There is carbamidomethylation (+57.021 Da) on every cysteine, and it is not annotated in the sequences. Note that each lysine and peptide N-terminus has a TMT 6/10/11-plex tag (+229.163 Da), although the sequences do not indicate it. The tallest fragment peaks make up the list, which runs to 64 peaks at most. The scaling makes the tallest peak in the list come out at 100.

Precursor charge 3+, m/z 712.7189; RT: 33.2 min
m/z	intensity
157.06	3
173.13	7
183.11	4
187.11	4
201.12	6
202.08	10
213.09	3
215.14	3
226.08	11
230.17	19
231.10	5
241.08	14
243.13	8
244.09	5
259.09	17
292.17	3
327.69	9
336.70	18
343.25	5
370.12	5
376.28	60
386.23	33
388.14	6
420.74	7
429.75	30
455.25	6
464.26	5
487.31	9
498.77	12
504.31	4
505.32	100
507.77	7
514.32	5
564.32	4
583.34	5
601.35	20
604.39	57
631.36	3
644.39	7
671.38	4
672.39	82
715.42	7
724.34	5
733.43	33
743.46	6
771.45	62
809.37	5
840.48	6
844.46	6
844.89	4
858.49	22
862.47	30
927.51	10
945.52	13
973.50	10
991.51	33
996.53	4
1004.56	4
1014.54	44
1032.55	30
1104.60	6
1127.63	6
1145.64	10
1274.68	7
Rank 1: IGNSAVSSSIEEEVEK
ID confidence: almost certain, 99%
PTMs: only the fixed ones
Chemical formula: C85[13C]8H156N20[15N]2O34
Share of listed intensity explained: 80%
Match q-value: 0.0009
Neutral mass: 2135.135 Da
Residues whose order the peaks leave open: G2-N3
Marked peaks: 376.28 -> y1 +K, 505.32 -> y2 +E, 604.39 -> y3 +V, 733.43 -> y4 +E, 862.47 -> y5 +E, 991.51 -> y6 +E, 1104.60 -> y7 +I, 343.25 -> b1 +I, 514.32 -> b3 +GN, 601.35 -> b4 +S, 672.39 -> b5 +A, 771.45 -> b6 +V, 858.49 -> b7 +S, 945.52 -> b8 +S, 1032.55 -> b9 +S, 1145.64 -> b10 +I, 1274.68 -> b11 +E, 487.31 -> y2-H2O, 715.42 -> y4-H2O, 844.46 -> y5-H2O, 973.50 -> y6-H2O, 583.34 -> b4-H2O, 840.48 -> b7-H2O, 927.51 -> b8-H2O, 1014.54 -> b9-H2O, 1127.63 -> b10-H2O, 644.39 -> a5, 743.46 -> a6, 1004.56 -> a9, 173.13 -> internal-SI-CO, 183.11 -> internal-SI-H2O, 187.11 -> internal-VS, 201.12 -> internal-SI, 215.14 -> internal-IE-CO, 231.10 -> internal-EE-CO, 241.08 -> internal-EE-H2O, 243.13 -> internal-IE, 259.09 -> internal-EE, 370.12 -> internal-EEE-H2O, 388.14 -> internal-EEE, 230.17 -> tag ion

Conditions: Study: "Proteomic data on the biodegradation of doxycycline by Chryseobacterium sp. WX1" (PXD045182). The biological material was derived from Chryseobacterium sp. P567. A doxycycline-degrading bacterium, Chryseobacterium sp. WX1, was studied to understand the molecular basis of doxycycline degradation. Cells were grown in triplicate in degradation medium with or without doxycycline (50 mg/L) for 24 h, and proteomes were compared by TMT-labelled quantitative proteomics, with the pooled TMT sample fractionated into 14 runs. Proteins were cut into peptides with trypsin. Mass spectrometer Orbitrap Exploris 480, fragmentation HCD.